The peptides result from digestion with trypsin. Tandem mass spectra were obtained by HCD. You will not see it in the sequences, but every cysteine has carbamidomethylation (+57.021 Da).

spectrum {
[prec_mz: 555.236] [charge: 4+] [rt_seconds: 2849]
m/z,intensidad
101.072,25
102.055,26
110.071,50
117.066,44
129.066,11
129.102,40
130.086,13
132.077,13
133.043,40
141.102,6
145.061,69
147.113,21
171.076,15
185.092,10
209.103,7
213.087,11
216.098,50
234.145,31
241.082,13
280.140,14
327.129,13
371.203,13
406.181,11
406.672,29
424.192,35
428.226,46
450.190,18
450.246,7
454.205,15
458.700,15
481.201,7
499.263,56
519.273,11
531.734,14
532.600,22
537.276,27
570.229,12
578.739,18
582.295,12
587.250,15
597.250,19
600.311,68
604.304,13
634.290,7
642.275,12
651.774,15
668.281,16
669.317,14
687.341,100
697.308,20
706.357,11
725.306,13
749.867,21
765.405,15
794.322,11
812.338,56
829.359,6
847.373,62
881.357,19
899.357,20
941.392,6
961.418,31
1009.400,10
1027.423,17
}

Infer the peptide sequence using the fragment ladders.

Given a precursor m/z of 555.236 and a charge of 4+, the neutral mass equals 2216.915 Da.

Beginning at water plus a proton (19.018), read the y ions from the C-terminus:
y1 147.113: +128.095 = K
y2 234.145: +87.032 = S
y3 371.203: +137.058 = H
y4 428.226: +57.023 = G
y5 499.263: +71.037 = A
y6 600.311: +101.048 = T
y7 687.341: +87.030 = S
y8 847.373: +160.032 = C(+57.02)
y9 961.418: +114.045 = N
The gap from the last y ion to the whole peptide (MH+) is 1256.50, which corresponds to an unresolved gap

With a proton (1.007) as the starting point, the b ladder from the N-terminus reads:
b2 145.061: +144.054 = perhaps G + S (order unknown)
b3 216.098: +71.037 = A
b5 424.192: +208.094 = perhaps A + H (order unknown)
b6 537.276: +113.084 = L/I
b7 697.308: +160.032 = C(+57.02)
b8 812.338: +115.030 = D
b9 899.357: +87.019 = S
b10 1027.423: +128.066 = Q

Between the cleavages of b 1027.423 and y 961.418, by the precursor mass: 230.09 = perhaps E + T (order unknown)

So far the sequence reads [144.054 Da]A[208.094 Da]LCDSQ[230.09 Da]NCSTAGHSK, with masses in place of the unread parts. Mass does not tell L from I, so L stands for either.

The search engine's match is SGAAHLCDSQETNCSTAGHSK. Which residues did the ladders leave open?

144.054 Da is SG, whose residues add up to 144.053.
208.094 Da is AH, whose residues add up to 208.096.
230.09 Da is ET, whose residues add up to 230.090.
Whole peptide: calculated 2216.917 Da, measured 2216.915.

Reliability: 99%
Interpreted peaks: 101.072 -> imm(Q) | 102.055 -> imm(E) | 110.071 -> imm(H) | 117.066 -> a_2 | 129.066 -> internal-GA | 129.102 -> y_1-H2O | 130.086 -> y_1-NH3 | 133.043 -> imm(C(cam)) | 145.061 -> b_2 | 147.113 -> y_1 | 209.103 -> internal-AH | 216.098 -> b_3 | 234.145 -> y_2 | 280.140 -> internal-AAH | 371.203 -> y_3 | 406.181 -> b_5-H2O | 406.672 -> b_8(2+) | 424.192 -> b_5 | 428.226 -> y_4 | 450.190 -> b_9(2+) | 499.263 -> y_5 | 519.273 -> b_6-H2O | 531.734 -> y_10(2+) | 537.276 -> b_6 | 570.229 -> b_11-NH3(2+) | 578.739 -> b_11(2+) | 582.295 -> y_6-H2O | 587.250 -> y_11-H2O(2+) | 600.311 -> y_6 | 651.774 -> y_12-NH3(2+) | 668.281 -> y_18(3+) | 669.317 -> a_7 | 687.341 -> y_7 | 697.308 -> b_7 | 794.322 -> b_8-H2O | 812.338 -> b_8 | 829.359 -> y_8-H2O | 847.373 -> y_8 | 881.357 -> b_9-H2O | 899.357 -> b_9 | 961.418 -> y_9 | 1027.423 -> b_10